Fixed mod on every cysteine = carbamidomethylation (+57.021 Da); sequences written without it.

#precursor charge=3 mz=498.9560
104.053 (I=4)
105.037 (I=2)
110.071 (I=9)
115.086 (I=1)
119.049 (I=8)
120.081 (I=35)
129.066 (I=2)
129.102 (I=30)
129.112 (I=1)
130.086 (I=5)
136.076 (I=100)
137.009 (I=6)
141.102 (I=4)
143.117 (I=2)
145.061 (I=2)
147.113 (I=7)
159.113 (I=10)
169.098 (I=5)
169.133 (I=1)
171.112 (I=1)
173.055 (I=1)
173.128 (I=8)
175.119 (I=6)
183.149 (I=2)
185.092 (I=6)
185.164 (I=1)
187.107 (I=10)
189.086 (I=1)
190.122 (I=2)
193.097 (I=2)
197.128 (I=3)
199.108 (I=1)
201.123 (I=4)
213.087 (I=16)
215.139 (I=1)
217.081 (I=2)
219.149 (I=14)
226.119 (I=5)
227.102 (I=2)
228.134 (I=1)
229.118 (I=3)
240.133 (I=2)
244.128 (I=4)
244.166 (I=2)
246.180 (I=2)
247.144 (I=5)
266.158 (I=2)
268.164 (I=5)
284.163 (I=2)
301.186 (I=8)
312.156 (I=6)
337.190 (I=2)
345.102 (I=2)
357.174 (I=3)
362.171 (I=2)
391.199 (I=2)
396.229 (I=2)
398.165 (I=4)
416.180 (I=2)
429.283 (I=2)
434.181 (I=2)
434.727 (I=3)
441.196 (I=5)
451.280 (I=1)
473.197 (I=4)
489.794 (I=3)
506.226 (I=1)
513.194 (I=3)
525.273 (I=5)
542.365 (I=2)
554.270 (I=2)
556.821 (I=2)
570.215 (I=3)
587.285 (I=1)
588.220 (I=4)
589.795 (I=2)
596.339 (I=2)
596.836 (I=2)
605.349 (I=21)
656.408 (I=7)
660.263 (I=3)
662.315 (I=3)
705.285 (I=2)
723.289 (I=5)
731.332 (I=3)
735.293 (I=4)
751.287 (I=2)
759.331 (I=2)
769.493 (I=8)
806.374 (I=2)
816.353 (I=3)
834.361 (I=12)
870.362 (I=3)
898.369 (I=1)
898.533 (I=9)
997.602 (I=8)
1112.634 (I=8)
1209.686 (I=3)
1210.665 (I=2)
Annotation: y1 = 147.113, y2 = 244.166, y3 = 301.186, y4 = 429.283, y5 = 542.365, y6 = 656.408, y7 = 769.493, y8 = 898.533, y9 = 997.602, y10 = 1112.634, y10++ = 556.821, y11 = 1209.686, y11++ = 605.349, b2 = 187.107, y1-H2O = 129.102, y1-NH3 = 130.086, y3-NH3 = 284.163, y11-H2O++ = 596.339, y11-NH3++ = 596.836, b2-H2O = 169.098, b3-H2O = 268.164, a2 = 159.113, int(VPD) = 312.156, int(ELN) = 357.174, int(PDVE) = 441.196
Proposed peptides:
#1 VSVPDVELNLKGPK	high, 99%
PTMs: none | Precursor mass error: +0.6 ppm | Matched intensity: 32% | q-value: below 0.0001

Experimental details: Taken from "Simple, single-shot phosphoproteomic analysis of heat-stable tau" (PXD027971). Species in the dataset: Macaca mulatta and Rattus norvegicus. The study develops an antibody-free, single-shot LC-MS/MS method to profile phosphorylation across the whole heat-stable tau protein, first in young versus aged rat frontal cortex and then in rhesus macaque prefrontal cortex. Macaques of different ages, young (<18 years) and aged (>18 years), including an aged animal with known low tau phosphorylation, were analysed. Each sample was run as total lysate and after TiO2 phosphopeptide enrichment, using either DTT or TCEP reduction. Recorded for this sample: material: dorsolateral prefrontal cortex; time: 19.5 years of age; age group: aged, low tau phosphorylation; extract: heat-stable fraction, total lysate (unenriched). Protein digestion was performed with trypsin. Recorded on Q Exactive.